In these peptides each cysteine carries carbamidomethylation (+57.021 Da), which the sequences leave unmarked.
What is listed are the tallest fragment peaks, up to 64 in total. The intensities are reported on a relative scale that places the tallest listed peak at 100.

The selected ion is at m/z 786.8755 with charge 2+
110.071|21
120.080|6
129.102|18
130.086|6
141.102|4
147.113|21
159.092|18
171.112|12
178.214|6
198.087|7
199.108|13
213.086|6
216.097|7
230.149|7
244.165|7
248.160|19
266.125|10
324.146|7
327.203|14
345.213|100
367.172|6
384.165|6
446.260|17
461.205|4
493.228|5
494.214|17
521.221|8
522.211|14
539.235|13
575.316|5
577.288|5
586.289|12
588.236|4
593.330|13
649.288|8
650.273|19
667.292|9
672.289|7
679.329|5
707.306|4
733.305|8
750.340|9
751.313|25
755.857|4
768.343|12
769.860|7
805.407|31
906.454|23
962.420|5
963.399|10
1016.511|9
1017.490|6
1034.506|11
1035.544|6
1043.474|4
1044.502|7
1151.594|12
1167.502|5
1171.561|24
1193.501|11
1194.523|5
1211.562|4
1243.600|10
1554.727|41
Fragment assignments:
mz,ion
147.11,y1
248.16,y2
345.21,y3
446.26,y4
593.33,y5
805.41,y7
906.45,y8
1034.51,y9
1171.56,y10
586.29,y10++
679.33,y11++
216.10,b2
539.24,b4
667.29,b5
768.34,b6
129.10,y1-H2O
130.09,y1-NH3
230.15,y2-H2O
327.20,y3-H2O
575.32,y5-H2O
1016.51,y9-H2O
1017.49,y9-NH3
577.29,y10-H2O++
198.09,b2-H2O
384.17,b3-H2O
521.22,b4-H2O
522.21,b4-NH3
649.29,b5-H2O
751.31,b6-NH3
963.40,b8-NH3
171.11,internal TP-CO
199.11,internal TP
213.09,internal PD
266.13,internal HQ
324.15,internal WH
367.17,internal HQT
461.21,internal TPDF
110.07,Imm-H
120.08,Imm-F
159.09,Imm-W
Match: QSWHQTPDFTPTK
Estimated confidence: very strong, 99%
Modifications: none
Error: -0.3 ppm
Share of listed intensity explained: 73%
Precursor neutral mass: 1571.736 Da
Stretches of unproven order: Q1-S2, P7-D8

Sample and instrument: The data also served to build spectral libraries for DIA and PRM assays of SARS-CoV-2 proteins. The digesting enzyme was trypsin. The instrument was Orbitrap Fusion Lumos.